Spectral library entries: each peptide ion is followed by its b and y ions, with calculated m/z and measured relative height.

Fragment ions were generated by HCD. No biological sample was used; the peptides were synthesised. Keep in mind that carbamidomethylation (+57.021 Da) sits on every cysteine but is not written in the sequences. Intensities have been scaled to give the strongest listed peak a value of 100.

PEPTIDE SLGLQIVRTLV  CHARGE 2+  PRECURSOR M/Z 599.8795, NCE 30
118.086 4 y(1)+
201.123 45 b(2)+
231.170 5 y(2)+
258.145 73 b(3)+
371.229 17 b(4)+
414.769 4 y(7)++
434.274 10 b(8)++
484.798 12 b(9)++
488.319 29 y(4)+
499.287 13 b(5)+
587.388 55 y(5)+
612.372 5 b(6)+
700.472 73 y(6)+
711.440 5 b(7)+
828.530 100 y(7)+
867.541 9 b(8)+
941.614 11 y(8)+
968.589 17 b(9)+
998.636 78 y(9)+
1081.673 5 b(10)+

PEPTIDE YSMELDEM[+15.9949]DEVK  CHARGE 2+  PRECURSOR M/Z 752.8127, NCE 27
147.113 13 y(1)+
246.181 12 y(2)+
251.103 44 b(2)+
375.224 6 y(3)+
382.143 7 b(3)+
490.251 9 y(4)+
497.724 4 y(8)++
511.186 20 b(4)+
624.270 5 b(5)+
627.765 20 y(10)++
637.286 13 y(5)+
671.281 3 y(11)++
739.297 2 b(6)+
766.329 29 y(6)+
881.356 93 y(7)+
994.440 100 y(8)+
1123.482 61 y(9)+
1254.523 42 y(10)+
1341.555 26 y(11)+

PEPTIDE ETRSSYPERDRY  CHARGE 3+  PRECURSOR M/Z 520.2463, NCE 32
182.081 6 y(1)+
305.159 45 y(4)++
338.182 42 y(2)+
387.199 3 b(3)+
418.206 23 y(6)++
453.209 13 y(3)+
499.738 23 y(7)++
543.254 68 y(8)++
553.765 10 b(9)++
561.263 45 b(5)+
586.770 100 y(9)++
611.278 55 b(10)++
724.326 52 b(6)+
950.421 13 b(8)+

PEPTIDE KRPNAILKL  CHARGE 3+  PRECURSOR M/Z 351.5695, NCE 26
132.102 100 y(1)+
243.686 6 y(4)++
260.197 70 y(2)+
284.172 9 b(5)++
285.203 9 b(2)+
340.714 24 b(6)++
373.281 70 y(3)+
384.753 27 y(7)++
397.256 9 b(7)++
462.803 42 y(8)++
486.365 27 y(4)+
496.299 6 b(4)+
557.402 12 y(5)+
567.336 33 b(5)+
671.445 6 y(6)+
680.420 52 b(6)+
793.504 45 b(7)+

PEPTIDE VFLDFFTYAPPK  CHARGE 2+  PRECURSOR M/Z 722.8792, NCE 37
147.113 4 y(1)+
244.166 26 y(2)+
247.144 25 b(2)+
341.218 100 y(3)+
412.255 11 y(4)+
475.255 1 b(4)+
575.319 2 y(5)+
676.366 5 y(6)+
823.435 5 y(7)+
970.503 3 y(8)+
1085.530 5 y(9)+
1198.614 3 y(10)+

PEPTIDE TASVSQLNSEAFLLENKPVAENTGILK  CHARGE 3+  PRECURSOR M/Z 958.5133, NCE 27
147.113 5 y(1)+
173.092 25 b(2)+
260.124 22 b(3)+
260.197 5 y(2)+
359.193 8 b(4)+
642.370 8 y(12)++
645.393 5 y(6)+
687.367 5 b(7)+
763.433 8 y(14)++
774.436 2 y(7)+
819.975 5 y(15)++
893.509 12 y(16)++
929.028 8 y(17)++
965.499 15 b(18)++
993.549 10 y(18)++
1017.485 2 b(10)+
1037.065 20 y(19)++
1041.594 32 y(10)+
1094.086 65 y(20)++
1150.628 60 y(21)++
1214.658 35 y(22)++
1258.174 100 y(23)++
1283.732 8 y(12)+
1307.708 12 y(24)++
1351.224 18 y(25)++
1412.774 8 y(13)+
1525.858 8 y(14)+

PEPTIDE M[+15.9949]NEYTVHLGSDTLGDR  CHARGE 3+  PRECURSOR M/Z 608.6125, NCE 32
175.119 19 y(1)+
262.086 23 b(2)+
290.146 1 y(2)+
347.167 19 y(3)+
391.128 15 b(3)+
446.187 8 b(7)++
460.251 12 y(4)+
467.235 2 y(9)++
535.765 58 y(10)++
554.192 2 b(4)+
561.299 30 y(5)+
585.299 12 y(11)++
635.823 23 y(12)++
676.326 10 y(6)+
717.355 35 y(13)++
754.308 3 b(6)+
763.358 17 y(7)+
781.876 15 y(14)++
820.380 100 y(8)+
838.897 12 y(15)++
891.367 1 b(7)+
933.464 56 y(9)+
1070.522 22 y(10)+
1169.591 3 y(11)+
1270.639 2 y(12)+

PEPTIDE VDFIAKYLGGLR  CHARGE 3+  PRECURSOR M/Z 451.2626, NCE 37
175.119 25 y(1)+
215.103 22 b(2)+
288.203 2 y(2)+
362.171 6 b(3)+
402.246 62 y(4)+
403.748 10 y(7)++
439.266 7 y(8)++
495.808 3 y(9)++
504.282 2 b(9)++
515.330 54 y(5)+
569.343 2 y(10)++
626.856 2 y(11)++
678.393 100 y(6)+
806.488 34 y(7)+
837.451 2 b(7)+
877.525 58 y(8)+
990.609 7 y(9)+

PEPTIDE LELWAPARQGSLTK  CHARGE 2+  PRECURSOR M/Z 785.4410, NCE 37
147.113 12 y(1)+
243.134 100 b(2)+
248.160 14 y(2)+
356.218 23 b(3)+
361.245 2 y(3)+
448.277 2 y(4)+
479.277 11 y(9)++
505.298 2 y(5)+
514.796 6 y(10)++
542.297 6 b(4)+
607.836 6 y(11)++
613.334 8 b(5)+
633.357 3 y(6)+
664.378 4 y(12)++
710.387 4 b(6)+
728.899 1 y(13)++
781.424 2 b(7)+
789.458 4 y(7)+
860.495 4 y(8)+
937.525 2 b(8)+
957.548 84 y(9)+
1028.585 49 y(10)+
1122.605 1 b(10)+
1209.637 3 b(11)+
1214.664 29 y(11)+
1322.722 2 b(12)+
1327.748 10 y(12)+
1456.791 1 y(13)+

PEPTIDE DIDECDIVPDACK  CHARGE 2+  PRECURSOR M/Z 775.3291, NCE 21
147.113 1 y(1)+
229.118 7 b(2)+
307.143 5 y(2)+
344.145 7 b(3)+
378.181 4 y(3)+
473.188 7 b(4)+
493.208 2 y(4)+
539.239 3 y(9)++
590.260 100 y(5)+
603.760 2 y(10)++
633.218 9 b(5)+
661.274 5 y(11)++
689.329 28 y(6)+
748.245 9 b(6)+
802.413 6 y(7)+
861.329 17 b(7)+
917.440 11 y(8)+
960.398 24 b(8)+
1077.470 12 y(9)+
1206.513 3 y(10)+
1243.515 1 b(11)+
1321.540 8 y(11)+